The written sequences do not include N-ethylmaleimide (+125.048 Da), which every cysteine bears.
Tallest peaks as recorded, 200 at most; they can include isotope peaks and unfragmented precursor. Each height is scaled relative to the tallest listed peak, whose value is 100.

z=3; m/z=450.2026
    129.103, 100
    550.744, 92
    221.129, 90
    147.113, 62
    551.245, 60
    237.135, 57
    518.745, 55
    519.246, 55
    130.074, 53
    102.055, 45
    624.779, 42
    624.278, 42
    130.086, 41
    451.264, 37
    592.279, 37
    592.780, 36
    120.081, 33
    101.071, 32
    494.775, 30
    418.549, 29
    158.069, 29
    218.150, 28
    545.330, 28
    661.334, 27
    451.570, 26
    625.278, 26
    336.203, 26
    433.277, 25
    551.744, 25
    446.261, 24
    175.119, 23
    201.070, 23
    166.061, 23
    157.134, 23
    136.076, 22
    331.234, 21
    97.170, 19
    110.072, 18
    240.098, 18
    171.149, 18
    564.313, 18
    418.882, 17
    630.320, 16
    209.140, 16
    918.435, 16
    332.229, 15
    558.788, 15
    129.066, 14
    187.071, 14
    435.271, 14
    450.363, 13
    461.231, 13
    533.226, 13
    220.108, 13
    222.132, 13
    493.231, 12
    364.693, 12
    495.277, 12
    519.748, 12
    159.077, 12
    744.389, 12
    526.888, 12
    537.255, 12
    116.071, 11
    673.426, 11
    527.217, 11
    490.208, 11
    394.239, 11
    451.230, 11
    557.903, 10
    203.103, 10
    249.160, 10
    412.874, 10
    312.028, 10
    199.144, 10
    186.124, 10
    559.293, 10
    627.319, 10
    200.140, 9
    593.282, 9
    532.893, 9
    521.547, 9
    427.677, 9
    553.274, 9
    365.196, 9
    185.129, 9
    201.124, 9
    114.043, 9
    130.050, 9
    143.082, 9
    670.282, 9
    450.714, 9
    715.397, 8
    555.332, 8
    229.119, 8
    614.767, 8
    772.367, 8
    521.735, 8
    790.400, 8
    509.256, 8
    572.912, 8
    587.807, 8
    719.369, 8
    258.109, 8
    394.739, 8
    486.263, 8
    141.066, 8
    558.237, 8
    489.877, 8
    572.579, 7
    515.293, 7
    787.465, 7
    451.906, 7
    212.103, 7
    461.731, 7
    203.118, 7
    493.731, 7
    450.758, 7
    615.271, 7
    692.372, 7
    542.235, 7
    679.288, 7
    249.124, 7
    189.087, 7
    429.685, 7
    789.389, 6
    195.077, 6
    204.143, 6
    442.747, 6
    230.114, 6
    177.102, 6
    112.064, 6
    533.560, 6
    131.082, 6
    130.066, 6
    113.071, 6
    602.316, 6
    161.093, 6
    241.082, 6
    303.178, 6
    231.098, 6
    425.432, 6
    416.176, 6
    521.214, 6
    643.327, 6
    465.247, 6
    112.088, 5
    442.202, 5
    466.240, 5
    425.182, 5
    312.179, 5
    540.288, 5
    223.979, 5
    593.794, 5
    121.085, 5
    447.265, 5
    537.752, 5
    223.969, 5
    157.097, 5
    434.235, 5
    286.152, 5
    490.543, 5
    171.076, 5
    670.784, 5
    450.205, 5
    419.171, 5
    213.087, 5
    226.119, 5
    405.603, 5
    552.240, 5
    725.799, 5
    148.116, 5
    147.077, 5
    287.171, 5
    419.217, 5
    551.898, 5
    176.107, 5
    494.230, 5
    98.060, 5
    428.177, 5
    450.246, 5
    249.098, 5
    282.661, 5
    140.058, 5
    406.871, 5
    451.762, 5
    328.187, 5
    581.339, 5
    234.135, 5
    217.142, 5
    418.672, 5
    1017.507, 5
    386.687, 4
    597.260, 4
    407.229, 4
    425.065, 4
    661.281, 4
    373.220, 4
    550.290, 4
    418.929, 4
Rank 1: TFDREM(ox)SYQR
Confidence in the match: 98%
PTMs: oxidation on M6; Calculated mass: 1347.5877 Da; Intensity explained: 31%; Backbone bonds with an ion: 7 of 9; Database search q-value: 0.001; Organism: Drosophila melanogaster; Precursor neutral mass: 1347.586 Da; Stretches of unproven order: R4-M6
Ions assigned: {"550.744": "y8(2+)", "221.129": "a2", "551.245": "y8(2+) M+1", "518.745": "y8-CH4SO(2+)", "519.246": "y8-CH4SO(2+) M+1", "102.055": "E immonium", "624.779": "y9(2+) M+1", "624.278": "y9(2+)", "592.279": "y9-CH4SO(2+)", "592.780": "y9-CH4SO(2+) M+1", "120.081": "F immonium", "101.071": "Q immonium", "625.278": "y9(2+) M+2", "551.744": "y8(2+) M+2", "175.119": "y1", "136.076": "Y immonium", "461.231": "y7-CH4SO(2+)", "222.132": "a2 M+1", "493.231": "y7(2+)", "519.748": "y8-CH4SO(2+) M+2", "593.282": "y9-CH4SO(2+) M+2", "553.274": "y4", "461.731": "y7-CH4SO(2+) M+1", "493.731": "y7(2+) M+1", "542.235": "y8-NH3(2+)", "249.124": "b2", "303.178": "y2", "112.088": "R-NH3 immonium", "466.240": "y3", "121.085": "F immonium M+1", "286.152": "y2-NH3", "450.205": "precursor(3+)", "552.240": "y8(2+) M+3", "494.230": "y7(2+) M+2"}

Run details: Taxon: Drosophila melanogaster. Sample details: strain: S2R+; material: cells; genotype: control knockdown (lacZ dsRNA). The protease here was trypsin. The measurements used Q Exactive Plus as the mass spectrometer and HCD for fragmentation.